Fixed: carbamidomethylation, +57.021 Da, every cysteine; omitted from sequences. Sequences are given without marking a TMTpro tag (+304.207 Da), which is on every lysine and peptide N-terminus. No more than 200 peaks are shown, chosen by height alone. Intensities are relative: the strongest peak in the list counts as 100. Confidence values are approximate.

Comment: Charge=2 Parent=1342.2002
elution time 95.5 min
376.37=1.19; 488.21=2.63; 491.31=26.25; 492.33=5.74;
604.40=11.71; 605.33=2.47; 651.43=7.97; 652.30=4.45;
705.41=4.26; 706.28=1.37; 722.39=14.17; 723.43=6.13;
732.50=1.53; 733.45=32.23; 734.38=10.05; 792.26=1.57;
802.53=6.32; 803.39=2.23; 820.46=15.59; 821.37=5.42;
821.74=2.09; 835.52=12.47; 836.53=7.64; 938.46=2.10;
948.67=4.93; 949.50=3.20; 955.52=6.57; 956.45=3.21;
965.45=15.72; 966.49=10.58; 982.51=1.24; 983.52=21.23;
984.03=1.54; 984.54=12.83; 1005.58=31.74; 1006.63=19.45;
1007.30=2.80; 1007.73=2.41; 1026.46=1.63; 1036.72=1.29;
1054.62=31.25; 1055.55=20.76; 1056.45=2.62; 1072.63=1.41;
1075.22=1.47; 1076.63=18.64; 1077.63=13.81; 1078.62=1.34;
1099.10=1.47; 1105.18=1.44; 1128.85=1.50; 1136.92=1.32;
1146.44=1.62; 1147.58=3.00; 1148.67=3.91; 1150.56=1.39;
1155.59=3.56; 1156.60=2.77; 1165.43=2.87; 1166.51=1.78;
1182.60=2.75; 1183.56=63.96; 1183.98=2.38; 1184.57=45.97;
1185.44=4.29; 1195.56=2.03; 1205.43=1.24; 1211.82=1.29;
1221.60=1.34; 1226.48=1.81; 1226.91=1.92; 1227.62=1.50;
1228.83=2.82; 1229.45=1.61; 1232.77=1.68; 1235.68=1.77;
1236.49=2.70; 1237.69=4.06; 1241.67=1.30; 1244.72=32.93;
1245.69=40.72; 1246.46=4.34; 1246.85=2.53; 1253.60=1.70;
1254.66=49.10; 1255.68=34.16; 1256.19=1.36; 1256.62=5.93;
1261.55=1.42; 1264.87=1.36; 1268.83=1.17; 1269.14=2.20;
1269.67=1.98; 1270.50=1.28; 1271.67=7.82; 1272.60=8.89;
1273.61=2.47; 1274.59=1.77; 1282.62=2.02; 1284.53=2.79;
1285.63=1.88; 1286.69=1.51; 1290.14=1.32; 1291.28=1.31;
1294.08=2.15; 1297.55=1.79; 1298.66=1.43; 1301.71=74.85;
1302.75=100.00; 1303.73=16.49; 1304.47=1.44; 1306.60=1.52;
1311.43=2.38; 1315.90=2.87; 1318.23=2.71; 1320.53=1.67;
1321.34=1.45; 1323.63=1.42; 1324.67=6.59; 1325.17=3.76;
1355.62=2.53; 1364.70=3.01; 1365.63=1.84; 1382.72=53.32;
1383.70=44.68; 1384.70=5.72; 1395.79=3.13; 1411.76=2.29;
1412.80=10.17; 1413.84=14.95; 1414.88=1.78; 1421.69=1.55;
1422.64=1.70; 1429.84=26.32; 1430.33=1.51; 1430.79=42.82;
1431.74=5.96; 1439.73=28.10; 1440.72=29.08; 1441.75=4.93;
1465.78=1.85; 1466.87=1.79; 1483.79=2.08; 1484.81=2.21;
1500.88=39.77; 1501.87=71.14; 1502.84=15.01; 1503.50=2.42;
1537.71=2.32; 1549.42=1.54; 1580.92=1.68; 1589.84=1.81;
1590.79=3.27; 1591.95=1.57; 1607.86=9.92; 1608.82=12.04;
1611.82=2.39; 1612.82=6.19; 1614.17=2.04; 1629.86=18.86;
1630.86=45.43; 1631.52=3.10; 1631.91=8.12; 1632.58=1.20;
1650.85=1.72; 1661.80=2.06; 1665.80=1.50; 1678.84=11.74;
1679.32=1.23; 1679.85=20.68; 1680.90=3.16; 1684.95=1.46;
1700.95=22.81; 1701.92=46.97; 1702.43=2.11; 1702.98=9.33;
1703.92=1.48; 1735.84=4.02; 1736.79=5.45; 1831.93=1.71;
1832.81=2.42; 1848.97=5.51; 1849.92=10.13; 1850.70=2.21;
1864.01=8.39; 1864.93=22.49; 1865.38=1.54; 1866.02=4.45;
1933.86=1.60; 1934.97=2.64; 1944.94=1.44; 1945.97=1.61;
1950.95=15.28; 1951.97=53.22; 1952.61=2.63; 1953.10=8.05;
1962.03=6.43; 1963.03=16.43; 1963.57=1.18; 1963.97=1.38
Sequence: ADLESYAEAQGPAAGLLAYEALR
Confidence in the match: high
Other contenders: n/a
Elemental formula: C113[13C]7H188N28[15N]2O39
Share of listed intensity explained: 53%
Bonds covered: 16 of 22
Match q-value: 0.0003
Stretches of unproven order: A1-D2, P12-A13, A18-Y19, E20-R23
Assigned peaks:
mz,ion
1301.71,y13
1183.56,b8
1382.72,b10
1254.66,b9
1383.70,b10 isotope
1500.88,y15
1255.68,b9 isotope
1244.72,y12
733.45,b4
1005.58,y9
1054.62,b7
1440.72,b11 isotope
1439.73,b11
1429.84,y14
491.31,b2
1700.95,y17
983.52,b6
1055.55,b7 isotope
1006.63,y9 isotope
1629.86,y16
1076.63,y10
965.45,b6-H2O
820.46,b5
1950.95,y19
722.39,y6
1077.63,y10 isotope
835.52,y7
1608.82,b13 isotope
1678.84,b14
604.40,b3
966.49,b6-H2O isotope
1412.80,y14-NH3
734.38,b4 isotope
1607.86,b13
1864.01,y18
836.53,y7 isotope
955.52,a6
1962.03,b17
802.53,b5-H2O
1612.82,y16-NH3
723.43,y6 isotope
492.33,b2 isotope
1848.97,b16
821.37,b5 isotope
948.67,y8
1735.84,b15
1155.59,a8
1590.79,b13-NH3
949.50,y8 isotope
1364.70,b10-H2O
488.21,y4
605.33,b3 isotope
1611.82,y16-H2O
803.39,b5-H2O isotope
1484.81,y15-NH3 isotope
1483.79,y15-NH3
1661.80,b14-NH3
1591.95,b13-NH3 isotope

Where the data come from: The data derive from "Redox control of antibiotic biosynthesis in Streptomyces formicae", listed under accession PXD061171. The sample derives from Streptomyces formicae. Experimental condition: material: whole-cell biomass; medium: SFM agar; time: 5 days growth. Enzyme: trypsin. MS/MS on Orbitrap Eclipse, fragmentation by CID. Fragment masses are of low resolution, good to about 0.5 m/z.